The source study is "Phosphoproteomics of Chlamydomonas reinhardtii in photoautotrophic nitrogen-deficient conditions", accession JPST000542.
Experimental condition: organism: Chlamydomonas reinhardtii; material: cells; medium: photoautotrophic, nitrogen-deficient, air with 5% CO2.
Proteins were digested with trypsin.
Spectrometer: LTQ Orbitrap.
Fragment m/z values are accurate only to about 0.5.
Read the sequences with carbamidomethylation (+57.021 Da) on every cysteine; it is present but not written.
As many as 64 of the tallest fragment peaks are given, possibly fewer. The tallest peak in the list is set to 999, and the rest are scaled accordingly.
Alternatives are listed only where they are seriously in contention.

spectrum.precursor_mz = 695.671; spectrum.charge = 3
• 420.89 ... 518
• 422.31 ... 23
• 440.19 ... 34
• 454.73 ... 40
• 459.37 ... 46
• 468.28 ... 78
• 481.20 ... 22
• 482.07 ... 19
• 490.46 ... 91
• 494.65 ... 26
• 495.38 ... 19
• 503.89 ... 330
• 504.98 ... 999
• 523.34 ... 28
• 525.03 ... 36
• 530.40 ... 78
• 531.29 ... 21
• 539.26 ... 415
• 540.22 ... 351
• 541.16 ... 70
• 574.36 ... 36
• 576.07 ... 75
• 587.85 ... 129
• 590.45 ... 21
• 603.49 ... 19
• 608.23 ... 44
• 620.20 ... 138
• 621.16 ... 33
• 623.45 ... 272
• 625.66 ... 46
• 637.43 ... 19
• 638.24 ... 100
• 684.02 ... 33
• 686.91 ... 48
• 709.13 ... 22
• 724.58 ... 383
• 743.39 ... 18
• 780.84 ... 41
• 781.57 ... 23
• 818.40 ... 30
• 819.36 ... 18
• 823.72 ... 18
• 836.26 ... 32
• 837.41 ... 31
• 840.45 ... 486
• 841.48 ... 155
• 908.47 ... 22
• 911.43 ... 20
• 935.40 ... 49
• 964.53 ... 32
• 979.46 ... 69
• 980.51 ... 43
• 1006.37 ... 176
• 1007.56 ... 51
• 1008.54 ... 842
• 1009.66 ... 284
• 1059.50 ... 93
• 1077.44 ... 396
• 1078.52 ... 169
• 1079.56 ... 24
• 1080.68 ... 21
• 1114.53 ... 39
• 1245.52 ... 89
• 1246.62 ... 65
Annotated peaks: [(504.98, "y12(2+)"), (1008.54, "y12"), (420.89, "y10(2+)"), (840.45, "y10"), (539.26, "b11(2+)"), (1077.44, "b11"), (724.58, "y17(2+)"), (503.89, "b10(2+)"), (1009.66, "y12 M+1"), (623.45, "b13(2+)"), (1006.37, "b10"), (1078.52, "b11 M+1"), (841.48, "y10 M+1"), (620.20, "b6-H2O"), (587.85, "b12(2+)"), (638.24, "b6"), (1059.50, "b11-H2O"), (490.46, "b11-H3PO4(2+)"), (1245.52, "b13"), (979.46, "b11-H3PO4"), (1246.62, "b13 M+1"), (1007.56, "b10 M+1"), (935.40, "b9"), (980.51, "b11-H3PO4 M+1"), (780.84, "y18(2+)"), (574.36, "b13-H3PO4(2+)"), (836.26, "b8"), (818.40, "b8-H2O"), (908.47, "b10-H3PO4"), (911.43, "y11"), (743.39, "y9"), (819.36, "b8-H2O M+1")]
Suggested sequence: TAS[Phospho]GQLPTVAAPAPPDAGAGAGK
Match probability: 0.60
Also possible: T[Phospho]ASGQLPTVAAPAPPDAGAGAGK [0.40]
The peaks do not settle the modification site.